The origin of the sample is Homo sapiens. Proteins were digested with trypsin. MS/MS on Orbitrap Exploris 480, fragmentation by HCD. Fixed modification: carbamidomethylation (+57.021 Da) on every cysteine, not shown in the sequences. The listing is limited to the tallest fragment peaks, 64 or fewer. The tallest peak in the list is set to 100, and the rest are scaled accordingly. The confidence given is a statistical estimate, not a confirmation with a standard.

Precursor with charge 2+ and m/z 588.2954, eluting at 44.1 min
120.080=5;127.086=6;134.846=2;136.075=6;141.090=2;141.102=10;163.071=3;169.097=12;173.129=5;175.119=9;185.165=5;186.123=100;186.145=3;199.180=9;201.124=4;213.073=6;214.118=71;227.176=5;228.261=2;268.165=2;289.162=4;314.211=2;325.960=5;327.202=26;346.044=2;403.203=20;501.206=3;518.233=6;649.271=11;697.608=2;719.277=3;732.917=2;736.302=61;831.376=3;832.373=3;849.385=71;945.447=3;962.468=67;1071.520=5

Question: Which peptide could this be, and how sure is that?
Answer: NVILSMDNNR - confident

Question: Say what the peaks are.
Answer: 173.129 int LS-CO, 175.119 y1, 186.123 a2, 199.180 int IL-CO, 201.124 int LS, 214.118 b2, 227.176 int IL, 289.162 y2, 327.202 b3, 403.203 y3, 501.206 y4-NH3, 518.233 y4, 649.271 y5, 719.277 y6-NH3, 736.302 y6, 831.376 y7-H2O, 849.385 y7, 945.447 y8-NH3, 962.468 y8

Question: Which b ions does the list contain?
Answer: b2 and b3.

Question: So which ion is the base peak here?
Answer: The peak at m/z 186.123 is a2: the first 2 residues (NV), charge 1+, minus CO.

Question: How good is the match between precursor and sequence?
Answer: theoretical_mz=588.2955; error=-0.2 ppm.